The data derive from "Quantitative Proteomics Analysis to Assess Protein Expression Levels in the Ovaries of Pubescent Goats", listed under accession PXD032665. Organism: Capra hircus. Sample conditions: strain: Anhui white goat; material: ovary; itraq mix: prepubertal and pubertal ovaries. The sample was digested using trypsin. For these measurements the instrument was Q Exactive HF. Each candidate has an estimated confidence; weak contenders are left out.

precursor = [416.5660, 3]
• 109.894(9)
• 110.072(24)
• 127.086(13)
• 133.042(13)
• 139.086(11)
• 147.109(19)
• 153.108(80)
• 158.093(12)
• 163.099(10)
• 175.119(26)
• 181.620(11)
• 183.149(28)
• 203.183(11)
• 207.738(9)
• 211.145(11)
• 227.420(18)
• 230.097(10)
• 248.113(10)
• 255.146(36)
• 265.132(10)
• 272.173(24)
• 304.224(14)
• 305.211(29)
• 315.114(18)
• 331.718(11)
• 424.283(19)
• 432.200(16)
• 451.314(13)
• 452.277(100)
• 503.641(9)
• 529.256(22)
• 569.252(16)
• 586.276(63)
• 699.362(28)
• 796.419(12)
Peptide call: [iTRAQ8plex]-FPLGPC[Carbamidomethyl]PR - 99%
Modified residues: an iTRAQ 8-plex tag on the N-terminus and carbamidomethylation on C6 | Theoretical neutral mass: 1246.6799 Da | Precursor error: -3.0 ppm | Backbone bonds with an ion: 7 of 7 | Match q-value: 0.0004 | Species: Capra hircus | Residues the ladder does not order: none
Annotated peaks:
ion	m/z
imm. C(cam)	133.042
y1-17	158.093
y1	175.119
internal-PL-28	183.149
internal-PL	211.145
y2-17	255.146
y4^2	265.132
y2	272.173
tag ion	305.211
internal-GPC[Carbamidomethyl]	315.114
a1	424.283
y3	432.200
b1	452.277
y4	529.256
y5-17	569.252
y5	586.276
y6	699.362
y7	796.419